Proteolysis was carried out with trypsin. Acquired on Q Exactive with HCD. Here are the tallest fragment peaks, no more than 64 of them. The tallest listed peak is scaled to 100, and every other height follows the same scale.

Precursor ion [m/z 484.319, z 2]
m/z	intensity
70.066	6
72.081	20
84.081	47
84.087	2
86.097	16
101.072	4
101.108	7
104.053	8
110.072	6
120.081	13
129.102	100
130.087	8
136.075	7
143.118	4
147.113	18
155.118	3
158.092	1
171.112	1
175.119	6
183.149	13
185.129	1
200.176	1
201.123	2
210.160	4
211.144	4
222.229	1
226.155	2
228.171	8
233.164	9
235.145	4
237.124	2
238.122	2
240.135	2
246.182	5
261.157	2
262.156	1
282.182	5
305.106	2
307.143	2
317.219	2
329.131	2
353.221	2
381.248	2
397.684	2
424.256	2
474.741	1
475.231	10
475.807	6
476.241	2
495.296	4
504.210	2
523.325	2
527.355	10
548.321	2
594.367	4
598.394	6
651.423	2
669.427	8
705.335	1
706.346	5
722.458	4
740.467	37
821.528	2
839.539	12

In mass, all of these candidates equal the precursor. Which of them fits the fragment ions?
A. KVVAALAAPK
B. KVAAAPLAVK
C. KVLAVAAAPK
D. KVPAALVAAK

B
Matches (b and y ions) = 5 for A, 12 for B, 5 for C and 5 for D.

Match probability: 0.99
Interpreted peaks: 129.102 y1-H2O; 84.081 K-NH3 immonium; 740.467 y8; 72.081 V immonium; 147.113 y1; 86.097 L/I immonium; 839.539 y9; 527.355 y5; 228.171 b2; 669.427 y7; 130.087 y1-NH3; 101.108 a1; 70.066 P immonium; 475.807 p-NH3++; 598.394 y6; 282.182 b3-NH3; 246.182 y2; 722.458 b8; 143.118 internal VA-CO; 211.144 b2-NH3; 210.160 b2-H2O; 424.256 b5-NH3; 317.219 y3; 821.528 b9; 651.423 b7; 240.135 internal AAP; 381.248 internal PLAV; 261.157 b6-NH3++; 353.221 b4-NH3; 171.112 internal VA; 200.176 a2; 185.129 internal LA